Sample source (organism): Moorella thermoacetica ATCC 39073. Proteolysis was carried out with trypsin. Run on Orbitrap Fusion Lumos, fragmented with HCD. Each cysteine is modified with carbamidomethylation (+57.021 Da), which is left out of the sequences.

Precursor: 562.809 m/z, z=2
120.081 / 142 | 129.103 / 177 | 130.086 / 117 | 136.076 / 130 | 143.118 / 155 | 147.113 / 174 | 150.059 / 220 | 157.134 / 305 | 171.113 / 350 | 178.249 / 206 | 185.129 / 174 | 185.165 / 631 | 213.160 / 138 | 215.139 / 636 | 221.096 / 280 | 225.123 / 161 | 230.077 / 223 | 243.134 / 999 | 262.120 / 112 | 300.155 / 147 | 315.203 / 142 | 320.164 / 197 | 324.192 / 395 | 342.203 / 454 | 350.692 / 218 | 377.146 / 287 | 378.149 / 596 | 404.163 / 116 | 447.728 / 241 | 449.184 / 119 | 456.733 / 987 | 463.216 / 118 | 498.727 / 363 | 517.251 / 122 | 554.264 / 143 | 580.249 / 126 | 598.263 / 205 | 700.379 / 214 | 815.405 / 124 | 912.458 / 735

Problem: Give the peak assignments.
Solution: 120.081 [Imm-F] | 129.103 [y1-H2O] | 130.086 [y1-NH3] | 147.113 [y1] | 185.165 [a2] | 213.160 [b2] | 315.203 [y3] | 350.692 [y6²⁺] | 447.728 [y8-H2O²⁺] | 456.733 [y8²⁺] | 598.263 [int PDHFT] | 700.379 [y6] | 815.405 [y7] | 912.458 [y8]

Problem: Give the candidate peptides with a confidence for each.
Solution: LVPDHFTPAK (99%)

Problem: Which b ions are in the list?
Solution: b2.